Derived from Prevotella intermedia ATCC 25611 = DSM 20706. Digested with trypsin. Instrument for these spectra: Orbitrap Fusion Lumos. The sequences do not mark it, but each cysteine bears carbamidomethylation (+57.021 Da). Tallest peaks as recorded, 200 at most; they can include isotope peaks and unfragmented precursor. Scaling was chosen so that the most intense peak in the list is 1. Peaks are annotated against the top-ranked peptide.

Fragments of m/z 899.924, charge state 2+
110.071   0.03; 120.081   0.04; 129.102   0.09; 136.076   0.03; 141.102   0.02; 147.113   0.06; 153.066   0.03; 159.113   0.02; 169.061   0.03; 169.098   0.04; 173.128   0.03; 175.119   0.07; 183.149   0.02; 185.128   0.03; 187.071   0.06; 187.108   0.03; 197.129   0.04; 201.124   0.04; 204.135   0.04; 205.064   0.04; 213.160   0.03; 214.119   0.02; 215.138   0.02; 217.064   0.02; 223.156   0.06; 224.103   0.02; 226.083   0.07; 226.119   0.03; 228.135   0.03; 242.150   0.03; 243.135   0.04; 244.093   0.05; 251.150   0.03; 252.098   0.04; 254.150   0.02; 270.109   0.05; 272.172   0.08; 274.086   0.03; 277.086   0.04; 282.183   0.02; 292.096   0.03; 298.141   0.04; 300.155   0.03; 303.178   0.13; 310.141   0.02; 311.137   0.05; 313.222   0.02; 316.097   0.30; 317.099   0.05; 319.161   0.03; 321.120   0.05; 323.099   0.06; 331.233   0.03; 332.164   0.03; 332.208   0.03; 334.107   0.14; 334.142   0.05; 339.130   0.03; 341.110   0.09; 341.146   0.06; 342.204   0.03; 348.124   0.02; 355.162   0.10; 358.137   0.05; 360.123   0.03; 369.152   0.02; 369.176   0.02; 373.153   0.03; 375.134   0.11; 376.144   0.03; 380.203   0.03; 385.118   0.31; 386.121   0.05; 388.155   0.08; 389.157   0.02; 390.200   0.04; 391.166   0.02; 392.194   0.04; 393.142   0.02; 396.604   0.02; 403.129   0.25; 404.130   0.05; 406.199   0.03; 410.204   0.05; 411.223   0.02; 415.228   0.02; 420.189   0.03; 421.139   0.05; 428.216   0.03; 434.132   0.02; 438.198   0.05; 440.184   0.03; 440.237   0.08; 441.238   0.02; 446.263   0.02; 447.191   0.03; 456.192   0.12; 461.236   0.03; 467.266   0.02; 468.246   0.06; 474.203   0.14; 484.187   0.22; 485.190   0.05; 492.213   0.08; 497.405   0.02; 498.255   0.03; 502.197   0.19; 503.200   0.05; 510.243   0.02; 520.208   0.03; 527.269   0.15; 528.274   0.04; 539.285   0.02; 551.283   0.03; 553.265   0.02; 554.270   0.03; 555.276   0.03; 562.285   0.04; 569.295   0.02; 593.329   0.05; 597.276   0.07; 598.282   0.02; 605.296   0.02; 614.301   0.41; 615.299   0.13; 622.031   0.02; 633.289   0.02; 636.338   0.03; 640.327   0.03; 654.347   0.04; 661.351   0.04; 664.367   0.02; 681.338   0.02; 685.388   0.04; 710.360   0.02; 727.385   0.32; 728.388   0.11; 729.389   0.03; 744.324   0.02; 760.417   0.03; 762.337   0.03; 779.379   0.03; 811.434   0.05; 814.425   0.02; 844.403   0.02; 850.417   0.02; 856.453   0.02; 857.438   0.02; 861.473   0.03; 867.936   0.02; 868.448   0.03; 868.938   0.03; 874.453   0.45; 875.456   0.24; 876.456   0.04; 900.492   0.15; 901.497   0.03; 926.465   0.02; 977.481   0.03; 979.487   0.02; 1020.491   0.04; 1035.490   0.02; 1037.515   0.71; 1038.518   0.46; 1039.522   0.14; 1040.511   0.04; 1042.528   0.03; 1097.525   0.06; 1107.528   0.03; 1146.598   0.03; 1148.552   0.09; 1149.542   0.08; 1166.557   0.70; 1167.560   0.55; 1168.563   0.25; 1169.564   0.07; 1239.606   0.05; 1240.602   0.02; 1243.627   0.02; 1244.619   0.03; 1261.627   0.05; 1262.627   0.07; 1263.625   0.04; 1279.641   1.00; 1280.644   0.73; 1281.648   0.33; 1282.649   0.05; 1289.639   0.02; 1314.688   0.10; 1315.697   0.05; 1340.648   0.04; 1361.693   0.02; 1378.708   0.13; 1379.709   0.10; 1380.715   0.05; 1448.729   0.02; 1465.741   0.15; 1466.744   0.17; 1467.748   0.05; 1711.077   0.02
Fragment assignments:
y1 +R: 175.119
y3 +GA: 303.178
y4 +H: 440.237
y5 +S: 527.269
y6 +S: 614.301
y7 +I: 727.385
y8 +F: 874.453
y9 +Y: 1037.515
y10 +E: 1166.557
y11 +L: 1279.641
y11 2+: 640.327
y12 +V: 1378.708
y13 +S: 1465.741
b2 +EG: 187.071
b3 +M(ox): 334.107
b4 +S: 421.139
b5 +V: 520.208
b6 +L: 633.289
b7 +E: 762.337
y5-NH3: 510.243
y6-NH3: 597.276
y7-NH3: 710.360
y9-NH3: 1020.491
y10-H2O: 1148.552
y11-H2O: 1261.627
y11-NH3: 1262.627
y12-NH3: 1361.693
y13-NH3: 1448.729
b2-H2O: 169.061
b3-CH4SO: 270.109
b3-H2O: 316.097
b4-H2O: 403.129
b5-H2O: 502.197
b6-CH4SO: 569.295
b7-H2O: 744.324
a4: 393.142
a5: 492.213
a6: 605.296
int SV-CO: 159.113
int SV-H2O: 169.098
int IS-CO: 173.128
int SV: 187.108
int IS: 201.124
int GM(ox): 205.064
int VL: 213.160
int LE-CO: 215.138
int LE: 243.135
int GM(ox)S-H2O: 274.086
int GM(ox)S: 292.096
int YF: 311.137
int M(ox)SV: 334.142
int VLE: 342.204
int SSHG: 369.152
int GM(ox)SV: 391.166
int LEY: 406.199
int EYF: 440.184
int LEYF: 553.265
Imm-H: 110.071
Imm-F: 120.081
Imm-Y: 136.076
b3-H2O iso1: 317.099
b4-H2O iso1: 404.130
y4 iso1: 441.238
b5-H2O iso1: 503.200
y5 iso1: 528.274
y6-NH3 iso1: 598.282
y6 iso1: 615.299
y7 iso1: 728.388
y7 iso2: 729.389
y8 iso1: 875.456
y8 iso2: 876.456
y9 iso1: 1038.518
y9 iso2: 1039.522
y10 iso1: 1167.560
y10 iso2: 1168.563
y10 iso3: 1169.564
y11-NH3 iso1: 1263.625
y11 iso1: 1280.644
y11 iso2: 1281.648
y11 iso3: 1282.649
y12 iso1: 1379.709
y12 iso2: 1380.715
y13 iso1: 1466.744
y13 iso2: 1467.748
Assignment: EGM(ox)SVLEYFISSHGAR
Conf.: high, 99%
Elemental formula: C78H119N21O26S
Explained intensity: 68%
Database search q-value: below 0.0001
Organism: Prevotella intermedia
Precursor neutral mass: 1797.833 Da